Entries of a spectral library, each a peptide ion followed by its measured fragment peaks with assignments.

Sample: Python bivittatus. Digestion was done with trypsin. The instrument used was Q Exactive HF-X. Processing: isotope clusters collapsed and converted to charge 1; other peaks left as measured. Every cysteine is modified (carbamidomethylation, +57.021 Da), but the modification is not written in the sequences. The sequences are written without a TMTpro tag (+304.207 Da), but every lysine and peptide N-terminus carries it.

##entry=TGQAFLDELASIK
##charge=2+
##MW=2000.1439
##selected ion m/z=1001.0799
110.072, 5; 120.081, 5 imm(F);
136.076, 2; 173.150, 2;
175.119, 3; 179.170, 2;
230.170, 17; 232.177, 4;
233.180, 8; 245.077, 2 DE internal;
305.214, 14 intact tag; 323.225, 6;
343.161, 3; 362.235, 3;
378.268, 3 a_1; 388.288, 5;
406.262, 15 b_1; 418.297, 3;
451.320, 54 y_1; 463.283, 5 b_2;
522.357, 3; 563.348, 4 a_3;
564.404, 16 y_2; 580.363, 2;
591.342, 15 b_3; 634.383, 4 a_4;
651.436, 28 y_3; 662.379, 19 b_4;
722.473, 16 y_4; 781.453, 4 a_5;
809.446, 20 b_5; 835.558, 8 y_5;
894.537, 2 a_6; 922.532, 14 b_6;
946.592, 3 y_6-H2O; 964.599, 12 y_6;
1037.558, 28 b_7; 1079.626, 11 y_7;
1122.559, 3; 1138.604, 2 a_8;
1166.603, 22 b_8; 1192.710, 8 y_8;
1251.694, 3 a_9; 1279.687, 16 b_9;
1332.718, 2 b_10-H2O; 1339.777, 7 y_9;
1350.723, 20 b_10; 1410.818, 5 y_10;
1419.743, 9 b_11-H2O; 1437.755, 8 b_11;
1532.825, 8 b_12-H2O; 1550.831, 2 b_12;
1595.890, 4 y_12; 1696.939, 3;
1768.976, 2; 1771.994, 3;
1781.914, 2; 1822.997, 5;
1828.021, 3; 1840.016, 26;
1845.032, 47; 1937.036, 6;
1983.134, 13; 2001.151, 100 p
Probability correct: 0.99

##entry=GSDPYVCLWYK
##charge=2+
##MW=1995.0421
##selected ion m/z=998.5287
110.072, 6; 136.076, 3 imm(Y);
138.055, 1; 159.092, 4 imm(W);
179.170, 2; 230.170, 14;
232.177, 3; 233.180, 7;
261.123, 3 PY internal; 274.122, 3 CL internal;
279.134, 4; 305.214, 13 intact tag;
323.225, 2; 360.192, 3 PYV internal;
362.235, 7 b_1; 388.289, 5;
449.268, 6 b_2; 451.320, 36 y_1;
460.201, 3 CLW internal; 492.310, 3;
520.222, 3 PYVC internal; 546.284, 2 b_3-H2O;
563.292, 2; 564.295, 100 b_3;
614.383, 36 y_2; 633.307, 4 PYVCL internal;
643.338, 1 b_4-H2O; 661.347, 3 b_4;
791.390, 2; 796.416, 6 a_5;
800.462, 27 y_3; 820.387, 2;
824.411, 20 b_5; 895.483, 4 a_6;
913.438, 2; 913.546, 11 y_4;
923.479, 22 b_6; 992.500, 4;
1055.505, 3; 1073.577, 21 y_5;
1083.508, 16 b_7; 1105.583, 4;
1129.559, 2; 1168.597, 4 a_8;
1172.645, 8 y_6; 1196.594, 17 b_8;
1200.579, 1; 1204.602, 2;
1272.623, 5; 1276.640, 9;
1355.680, 5; 1382.673, 9 b_9;
1433.764, 31; 1513.832, 3;
1546.740, 4; 1548.788, 2;
1626.911, 2; 1739.999, 2;
1767.880, 2; 1822.904, 1;
1835.913, 19; 1840.929, 26;
1979.032, 2; 1997.050, 43
Probability correct: 0.99

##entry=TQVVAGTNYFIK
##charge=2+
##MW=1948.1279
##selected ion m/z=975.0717
110.072, 4; 120.081, 3 imm(F);
136.076, 4 imm(Y); 138.055, 3;
175.119, 3; 230.170, 25;
232.177, 5; 233.180, 12;
305.214, 21 intact tag; 323.225, 8;
333.210, 6; 362.236, 6;
376.288, 2; 378.267, 3 a_1;
388.252, 3; 388.288, 6;
404.283, 9; 406.262, 21 b_1;
451.320, 71 y_1; 475.320, 3;
506.325, 4 a_2; 516.311, 5 b_2-H2O;
534.321, 33 b_2; 564.404, 25 y_2;
605.394, 21 a_3; 617.394, 3;
633.389, 46 b_3; 663.401, 3;
704.463, 6 a_4; 711.472, 21 y_3;
732.458, 45 b_4; 800.485, 7;
803.494, 29 b_5; 805.483, 4;
860.517, 10 b_6; 874.536, 12 y_4;
943.005, 3; 961.563, 9 b_7;
967.055, 3; 980.675, 4;
988.580, 10 y_5; 1075.607, 13 b_8;
1079.535, 3; 1089.625, 6 y_6;
1146.648, 20 y_7; 1210.674, 4 a_9;
1217.685, 25 y_8; 1238.671, 20 b_9;
1305.841, 3; 1316.753, 14 y_9;
1357.741, 4 a_10; 1385.737, 14 b_10;
1415.823, 4 y_10; 1498.823, 10 b_11;
1543.876, 4 y_11; 1644.925, 3;
1719.972, 4; 1770.975, 4;
1774.993, 9; 1788.002, 21;
1793.016, 62; 1885.103, 6;
1931.125, 10; 1949.137, 100 p
Probability correct: 0.99

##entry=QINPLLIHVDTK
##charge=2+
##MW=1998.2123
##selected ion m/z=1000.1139
110.072, 4 imm(H); 138.055, 2;
175.119, 2; 230.170, 12;
232.177, 3; 233.180, 6;
305.214, 9 intact tag; 322.241, 2;
323.225, 4; 388.288, 3;
405.278, 6 a_1; 406.262, 2;
418.299, 2; 433.273, 35 b_1;
438.271, 2 INPL internal; 451.320, 14 y_1;
518.362, 4 a_2; 546.357, 20 b_2;
551.356, 2; 552.368, 28 y_2;
574.371, 2 PLLIH internal; 632.405, 5 a_3;
660.400, 43 b_3; 667.394, 23 y_3;
709.404, 2; 757.453, 5 b_4;
766.463, 19 y_4; 788.468, 2;
842.541, 7 a_5; 853.511, 2 b_5-NH3;
870.537, 25 b_5; 885.513, 2 y_5-H2O;
902.516, 2; 903.522, 43 y_5;
955.623, 5 a_6; 966.596, 2 b_6-NH3;
983.621, 35 b_6; 991.110, 2 p-H2O++;
1012.565, 2; 1016.606, 21 y_6;
1096.705, 27 b_7; 1129.691, 9 y_7;
1178.693, 2; 1205.771, 3 a_8;
1233.763, 14 b_8; 1242.774, 3 y_8;
1287.716, 2; 1292.737, 2;
1332.831, 6 b_9; 1339.827, 25 y_9;
1447.859, 11 b_10; 1453.869, 11 y_10;
1566.951, 6 y_11; 1770.050, 2;
1777.938, 3; 1821.063, 4;
1824.079, 5; 1838.083, 23;
1843.099, 38; 1935.072, 9;
1938.071, 2; 1982.196, 9;
1999.056, 10; 1999.217, 100 p
Probability correct: 0.99

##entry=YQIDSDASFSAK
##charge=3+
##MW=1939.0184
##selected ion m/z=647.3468
110.072, 13; 120.081, 69 imm(F);
141.066, 2 AS-H2O internal; 157.061, 2;
159.076, 6 AS internal; 175.071, 3 DS-CO internal;
185.056, 6 DS-H2O internal; 203.066, 9 DS internal;
207.113, 17 SF-CO internal; 217.097, 4 SF-H2O internal;
228.098, 2; 229.118, 13 ID internal;
230.170, 7; 233.180, 5;
235.108, 7 SF internal; 256.093, 5 SDA-H2O internal;
274.103, 4 SDA internal; 300.083, 11 DSD-H2O internal;
304.130, 5 SFS-H2O internal; 305.214, 9 intact tag;
318.093, 8 DSD internal; 322.140, 2 SFS internal;
323.225, 5; 325.114, 2;
340.150, 3; 343.125, 4;
388.288, 4; 389.130, 2 DSDA internal;
413.167, 4; 431.177, 3 IDSD internal;
440.283, 4 a_1; 451.320, 60 y_1;
462.300, 2; 468.278, 31 b_1;
485.304, 7; 490.295, 11;
522.357, 49 y_2; 568.342, 7 a_2;
588.379, 2; 591.379, 4 y_3-H2O;
595.333, 2; 596.337, 100 b_2;
599.358, 5; 609.389, 66 y_3;
619.374, 2; 627.352, 10;
664.399, 6; 681.426, 6 a_3;
692.394, 5 b_3-NH3; 709.421, 44 b_3;
738.448, 3 y_4-H2O; 756.458, 16 y_4;
807.422, 3 b_4-NH3; 824.447, 37 b_4;
843.490, 11 y_5; 911.480, 12 b_5;
918.500, 2; 1008.494, 7 b_6-H2O;
1026.507, 30 b_6; 1097.544, 10 b_7;
1156.582, 2 a_8; 1166.564, 27 b_8-H2O;
1184.575, 7 b_8; 1242.674, 2
Probability correct: 0.99